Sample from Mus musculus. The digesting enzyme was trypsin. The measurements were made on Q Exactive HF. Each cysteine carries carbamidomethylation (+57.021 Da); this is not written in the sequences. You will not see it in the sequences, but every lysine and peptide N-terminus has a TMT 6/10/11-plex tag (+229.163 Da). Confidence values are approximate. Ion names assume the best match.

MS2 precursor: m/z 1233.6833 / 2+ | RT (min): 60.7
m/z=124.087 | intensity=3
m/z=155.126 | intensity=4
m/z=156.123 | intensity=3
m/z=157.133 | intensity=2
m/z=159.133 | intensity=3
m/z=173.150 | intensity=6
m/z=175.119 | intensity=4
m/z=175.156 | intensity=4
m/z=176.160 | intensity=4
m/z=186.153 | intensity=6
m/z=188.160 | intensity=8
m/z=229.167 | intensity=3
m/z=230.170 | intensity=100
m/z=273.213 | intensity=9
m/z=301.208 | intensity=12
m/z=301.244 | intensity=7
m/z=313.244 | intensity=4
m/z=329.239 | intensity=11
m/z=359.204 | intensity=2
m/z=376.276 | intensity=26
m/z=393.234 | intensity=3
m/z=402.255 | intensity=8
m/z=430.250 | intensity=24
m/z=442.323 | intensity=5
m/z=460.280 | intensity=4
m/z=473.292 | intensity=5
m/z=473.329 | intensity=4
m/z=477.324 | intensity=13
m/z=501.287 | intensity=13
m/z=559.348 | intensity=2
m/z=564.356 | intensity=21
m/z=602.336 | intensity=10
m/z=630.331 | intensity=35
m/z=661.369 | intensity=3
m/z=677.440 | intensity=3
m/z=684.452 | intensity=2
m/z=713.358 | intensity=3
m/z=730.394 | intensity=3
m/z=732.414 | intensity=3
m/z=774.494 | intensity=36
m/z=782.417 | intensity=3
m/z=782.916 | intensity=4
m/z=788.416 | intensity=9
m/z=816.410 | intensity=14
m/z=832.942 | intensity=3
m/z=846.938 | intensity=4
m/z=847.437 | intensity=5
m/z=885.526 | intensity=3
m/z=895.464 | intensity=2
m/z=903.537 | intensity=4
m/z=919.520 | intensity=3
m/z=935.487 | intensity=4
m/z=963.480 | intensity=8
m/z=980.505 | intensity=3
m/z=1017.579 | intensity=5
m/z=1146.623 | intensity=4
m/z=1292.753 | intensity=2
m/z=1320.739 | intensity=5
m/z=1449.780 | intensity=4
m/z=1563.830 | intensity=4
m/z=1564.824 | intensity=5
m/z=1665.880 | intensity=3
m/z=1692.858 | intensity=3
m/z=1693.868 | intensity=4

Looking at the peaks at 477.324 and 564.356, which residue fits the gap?
The match is serine (S): gap 87.032, residue mass 87.032.

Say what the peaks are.
230.17: tag ion; 273.21: a1; 301.21: b1; 376.28: y1; 402.26: a2; 430.25: b2; 473.29: a3; 477.32: y2; 501.29: b3; 564.36: y3; 602.34: a4; 630.33: b4; 677.44: y4; 730.39: int. KENE; 774.49: y5; 782.42: b9++; 782.92: b9++ 13C; 788.42: a5; 816.41: b5; 846.94: b10++; 847.44: b10++ 13C; 885.53: y6-H2O; 895.46: b11++; 903.54: y6; 935.49: a6; 963.48: b6; 1017.58: y7; 1146.62: y8; 1320.74: b7; 1449.78: b8; 1563.83: b9; 1564.82: b9 13C; 1692.86: b10; 1693.87: b10 13C

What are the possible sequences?
- AEAEWFKENEPLSTK	0.99